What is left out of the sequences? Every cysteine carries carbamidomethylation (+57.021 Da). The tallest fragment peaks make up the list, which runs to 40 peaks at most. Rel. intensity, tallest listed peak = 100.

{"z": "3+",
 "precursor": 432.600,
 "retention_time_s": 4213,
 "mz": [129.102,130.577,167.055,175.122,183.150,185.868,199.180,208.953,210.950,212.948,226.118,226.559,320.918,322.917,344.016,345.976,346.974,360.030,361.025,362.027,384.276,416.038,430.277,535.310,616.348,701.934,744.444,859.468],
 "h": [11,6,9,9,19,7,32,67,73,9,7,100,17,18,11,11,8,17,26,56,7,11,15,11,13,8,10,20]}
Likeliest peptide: LLPLDKWALAR
Certainty: confident
PTMs: none; Molecular formula: C62H102N16O14; Calculated mass: 1294.7761 Da; Backbone bonds with an ion: 6 of 10; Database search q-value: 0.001; Organism: Fervidobacterium gondwanense; Observed mass: 1294.778 Da; Order not fixed by the main ion series: P3-L4, A8-A10
Peak annotations:
* 175.122 = y1+
* 199.180 = a2+
* 430.277 = y4+
* 535.310 = y9++
* 616.348 = y5+
* 744.444 = y6+
* 859.468 = y7+

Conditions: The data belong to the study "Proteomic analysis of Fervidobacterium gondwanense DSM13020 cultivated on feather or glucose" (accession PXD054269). The sample originates from Fervidobacterium gondwanense DSM 13020. Sample conditions: strain: DSM 13020; genome: CP126501. Proteins were subjected to digestion with trypsin. Spectra from Orbitrap Exploris 480.